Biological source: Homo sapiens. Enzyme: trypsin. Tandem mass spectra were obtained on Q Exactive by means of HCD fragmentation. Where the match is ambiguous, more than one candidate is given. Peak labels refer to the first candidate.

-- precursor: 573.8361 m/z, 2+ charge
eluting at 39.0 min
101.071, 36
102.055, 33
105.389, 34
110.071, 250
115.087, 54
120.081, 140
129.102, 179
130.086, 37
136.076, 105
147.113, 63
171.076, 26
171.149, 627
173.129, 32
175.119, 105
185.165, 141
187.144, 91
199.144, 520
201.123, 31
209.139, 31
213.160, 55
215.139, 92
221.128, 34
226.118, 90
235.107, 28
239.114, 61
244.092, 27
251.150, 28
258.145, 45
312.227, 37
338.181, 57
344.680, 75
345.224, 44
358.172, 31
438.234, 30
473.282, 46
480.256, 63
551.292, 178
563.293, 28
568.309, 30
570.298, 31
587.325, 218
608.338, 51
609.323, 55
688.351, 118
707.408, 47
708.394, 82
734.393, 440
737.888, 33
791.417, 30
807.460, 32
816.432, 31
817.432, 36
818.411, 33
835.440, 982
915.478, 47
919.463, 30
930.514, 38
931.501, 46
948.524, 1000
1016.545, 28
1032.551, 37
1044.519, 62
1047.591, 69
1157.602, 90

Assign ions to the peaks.
| m/z | ion |
|---|---|
| 175.119 | y1 |
| 345.224 | y3 |
| 473.282 | y4 |
| 587.325 | y5 |
| 734.393 | y6 |
| 835.440 | y7 |
| 948.524 | y8 |
| 1047.591 | y9 |
| 199.144 | b2 |
| 312.227 | b3 |
| 570.298 | y5-NH3 |
| 817.432 | y7-H2O |
| 818.411 | y7-NH3 |
| 930.514 | y8-H2O |
| 931.501 | y8-NH3 |
| 171.149 | a2 |
| 185.165 | int VI-CO |
| 187.144 | int IT-CO |
| 213.160 | int VI |
| 215.139 | int IT |
| 101.071 | imm Q |
| 120.081 | imm F |

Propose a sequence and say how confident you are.
VVITFNQGLR
P(correct): 0.99

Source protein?
Acetyl-coenzyme A synthetase 2-like, mitochondrial (ACSS1, Q9NUB1), residues 215 to 224.